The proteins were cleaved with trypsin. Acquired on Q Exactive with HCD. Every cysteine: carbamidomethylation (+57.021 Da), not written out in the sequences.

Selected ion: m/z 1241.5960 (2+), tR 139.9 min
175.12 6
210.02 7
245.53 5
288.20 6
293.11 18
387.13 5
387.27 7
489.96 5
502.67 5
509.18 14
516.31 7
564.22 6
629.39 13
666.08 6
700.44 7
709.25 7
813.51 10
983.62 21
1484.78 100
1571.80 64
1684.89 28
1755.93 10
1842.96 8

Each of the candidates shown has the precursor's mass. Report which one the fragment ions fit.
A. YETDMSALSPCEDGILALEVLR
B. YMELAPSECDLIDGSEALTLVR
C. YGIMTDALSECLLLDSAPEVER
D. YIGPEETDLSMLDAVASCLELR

Choice A, YETDMSALSPCEDGILALEVLR. Count of matched b and y ions: 15 for A, 2 for B, 1 for C and 2 for D.

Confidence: very strong, 99%
Assignments: 175.12: y1 | 288.20: y2 | 293.11: b2 | 387.13: int PCE | 387.27: y3 | 509.18: b4 | 516.31: y4 | 629.39: y5 | 700.44: y6 | 709.25: b6-H2O | 813.51: y7 | 983.62: y9 | 1484.78: y13 | 1571.80: y14 | 1684.89: y15 | 1755.93: y16 | 1842.96: y17